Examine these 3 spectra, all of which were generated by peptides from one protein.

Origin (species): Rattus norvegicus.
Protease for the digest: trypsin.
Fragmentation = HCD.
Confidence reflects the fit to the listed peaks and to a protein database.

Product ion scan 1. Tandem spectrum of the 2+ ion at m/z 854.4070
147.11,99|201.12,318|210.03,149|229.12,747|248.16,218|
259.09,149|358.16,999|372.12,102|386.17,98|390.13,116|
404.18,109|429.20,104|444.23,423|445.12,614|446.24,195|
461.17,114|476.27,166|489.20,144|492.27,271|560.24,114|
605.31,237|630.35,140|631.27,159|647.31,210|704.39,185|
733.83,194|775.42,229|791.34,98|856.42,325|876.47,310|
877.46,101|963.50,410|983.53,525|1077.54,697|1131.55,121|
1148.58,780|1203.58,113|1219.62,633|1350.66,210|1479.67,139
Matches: {"VEEMAANSTAVEDITK": 0.99}
Fragment ions: 147.11 is y1 | 248.16 is y2 | 476.27 is y4 | 605.31 is y5 | 704.39 is y6 | 775.42 is y7 | 876.47 is y8 | 963.50 is y9 | 1077.54 is y10 | 1148.58 is y11 | 1219.62 is y12 | 1350.66 is y13 | 229.12 is b2 | 358.16 is b3 | 489.20 is b4 | 560.24 is b5 | 631.27 is b6 | 1131.55 is y11-NH3 | 201.12 is a2 | 259.09 is int. EE | 372.12 is int. EEM-H2O | 390.13 is int. EEM | 461.17 is int. EEMA

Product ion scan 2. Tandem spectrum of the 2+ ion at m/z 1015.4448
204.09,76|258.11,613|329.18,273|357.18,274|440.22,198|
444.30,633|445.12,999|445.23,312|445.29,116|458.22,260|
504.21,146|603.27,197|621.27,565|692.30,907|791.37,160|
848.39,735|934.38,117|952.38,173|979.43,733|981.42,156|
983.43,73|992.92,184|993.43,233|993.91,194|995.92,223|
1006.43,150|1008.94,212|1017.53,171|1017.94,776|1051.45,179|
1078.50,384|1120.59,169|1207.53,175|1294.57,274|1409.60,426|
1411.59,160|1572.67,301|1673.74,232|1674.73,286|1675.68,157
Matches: {"AADVTYDSEVMGVAGC(cam)QEK": 0.99}
Fragment ions: 621.27 is y5 | 692.30 is y6 | 791.37 is y7 | 848.39 is y8 | 979.43 is y9 | 1078.50 is y10 | 1207.53 is y11 | 1294.57 is y12 | 1572.67 is y14 | 1673.74 is y15 | 258.11 is b3 | 357.18 is b4 | 458.22 is b5 | 952.38 is b9 | 1051.45 is b10 | 1409.60 is b14 | 440.22 is b5-H2O | 603.27 is b6-H2O | 934.38 is b9-H2O | 329.18 is a4 | 1006.43 is precursor-H2O 2+ | 1674.73 is y15 isotope

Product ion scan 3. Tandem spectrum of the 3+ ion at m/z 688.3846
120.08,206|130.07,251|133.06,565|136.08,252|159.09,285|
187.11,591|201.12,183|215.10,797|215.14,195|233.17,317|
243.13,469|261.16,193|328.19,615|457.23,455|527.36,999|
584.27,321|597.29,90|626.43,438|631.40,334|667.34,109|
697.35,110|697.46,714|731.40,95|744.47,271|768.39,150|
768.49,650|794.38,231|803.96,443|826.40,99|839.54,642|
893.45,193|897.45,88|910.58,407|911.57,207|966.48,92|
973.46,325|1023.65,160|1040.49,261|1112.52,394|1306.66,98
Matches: {"DVLEPTQQELAAAAVPVLAK": 0.99}
Fragment ions: 527.36 is y5 | 626.43 is y6 | 697.46 is y7 | 768.49 is y8 | 839.54 is y9 | 910.58 is y10 | 1023.65 is y11 | 803.96 is y16 2+ | 215.10 is b2 | 328.19 is b3 | 457.23 is b4 | 1040.49 is b9 | 201.12 is y2-NH3 | 893.45 is b8-H2O | 187.11 is a2 | 215.14 is int. LE-CO | 243.13 is int. LE | 584.27 is int. PTQQE | 697.35 is int. PTQQEL

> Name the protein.
A-kinase anchor protein 12 (Akap12, Q5QD51).